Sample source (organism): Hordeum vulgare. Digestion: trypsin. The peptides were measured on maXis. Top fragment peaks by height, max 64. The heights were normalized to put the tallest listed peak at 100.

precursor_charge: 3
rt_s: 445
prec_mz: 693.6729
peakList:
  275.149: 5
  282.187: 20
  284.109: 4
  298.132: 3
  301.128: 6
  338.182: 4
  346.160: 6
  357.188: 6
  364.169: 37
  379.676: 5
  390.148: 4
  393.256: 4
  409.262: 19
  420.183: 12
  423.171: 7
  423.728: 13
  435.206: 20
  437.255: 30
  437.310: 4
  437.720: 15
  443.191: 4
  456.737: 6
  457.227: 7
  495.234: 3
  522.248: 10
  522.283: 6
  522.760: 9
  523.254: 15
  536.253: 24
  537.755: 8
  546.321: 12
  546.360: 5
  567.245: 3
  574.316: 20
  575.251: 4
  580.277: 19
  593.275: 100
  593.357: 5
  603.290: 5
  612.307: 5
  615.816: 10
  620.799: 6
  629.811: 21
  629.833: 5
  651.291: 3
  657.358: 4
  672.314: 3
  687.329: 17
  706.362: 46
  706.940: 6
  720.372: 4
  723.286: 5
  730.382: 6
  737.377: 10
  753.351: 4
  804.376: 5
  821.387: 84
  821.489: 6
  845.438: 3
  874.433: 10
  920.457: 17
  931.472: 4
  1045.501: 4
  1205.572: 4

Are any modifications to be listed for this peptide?
Yes. To report: carbamidomethylation on C17.

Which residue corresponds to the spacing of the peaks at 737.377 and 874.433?
They sit 137.056 apart, and that matches histidine (H) (residue mass 137.059).

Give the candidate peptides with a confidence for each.
#1 VTVHHYHGNNVDLGTAC(+57.02)GK - confident

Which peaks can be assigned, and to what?
282.187 is b3-H2O, 338.182 is internal TVH, 346.160 is y3-H2O, 364.169 is y3, 390.148 is internal GTAC(+57.02), 409.262 is a4, 435.206 is y4, 437.255 is b4, 437.720 is b7^2+, 443.191 is internal NNVD, 457.227 is b8-H2O^2+, 523.254 is b9^2+, 536.253 is y5, 546.321 is a5, 574.316 is b5, 575.251 is internal HHYH, 580.277 is b10^2+, 593.275 is y6, 603.290 is y12^2+, 620.799 is b11-H2O^2+, 629.811 is b11^2+, 687.329 is b12^2+, 706.362 is y7, 737.377 is b6, 753.351 is y14^2+, 804.376 is y8-NH3, 821.387 is y8, 874.433 is b7, 920.457 is y9, 931.472 is b8, 1045.501 is b9, 1205.572 is y12

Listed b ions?
b4, b5, b6, b7, b8, b9, b10, b11 and b12.

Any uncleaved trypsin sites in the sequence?
None were missed.

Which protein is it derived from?
Predicted protein (F2E1G7), residues 70 to 88.